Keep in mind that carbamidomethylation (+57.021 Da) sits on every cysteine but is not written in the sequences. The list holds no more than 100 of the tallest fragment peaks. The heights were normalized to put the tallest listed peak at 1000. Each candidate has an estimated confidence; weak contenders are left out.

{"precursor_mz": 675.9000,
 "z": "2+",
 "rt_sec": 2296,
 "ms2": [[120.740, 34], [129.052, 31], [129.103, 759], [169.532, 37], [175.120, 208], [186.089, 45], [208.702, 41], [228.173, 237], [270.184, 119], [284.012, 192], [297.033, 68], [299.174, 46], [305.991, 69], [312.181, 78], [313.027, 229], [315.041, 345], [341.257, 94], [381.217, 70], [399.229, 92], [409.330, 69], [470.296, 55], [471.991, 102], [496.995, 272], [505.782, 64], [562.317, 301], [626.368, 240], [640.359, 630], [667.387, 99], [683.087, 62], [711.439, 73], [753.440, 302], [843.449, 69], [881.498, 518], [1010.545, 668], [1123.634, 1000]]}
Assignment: VKLEQLSLQHR
Conf.: almost certain
Alternative assignments: none found
Error: +5.6 ppm | Explained intensity: 62% | Backbone bonds with an ion: 8 of 10 | Residues the ladder does not order: S7-Q9
Ion assignments: 175.120 = y1, 312.181 = y2, 640.359 = y5, 753.440 = y6, 881.498 = y7, 1010.545 = y8, 505.782 = y8^2, 1123.634 = y9, 562.317 = y9^2, 626.368 = y10^2, 228.173 = b2, 341.257 = b3, 470.296 = b4, 711.439 = b6, 667.387 = parent-17^2

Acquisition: Sample organism: Homo sapiens. Proteins were proteolysed with trypsin. Note that fragmentation was by HCD.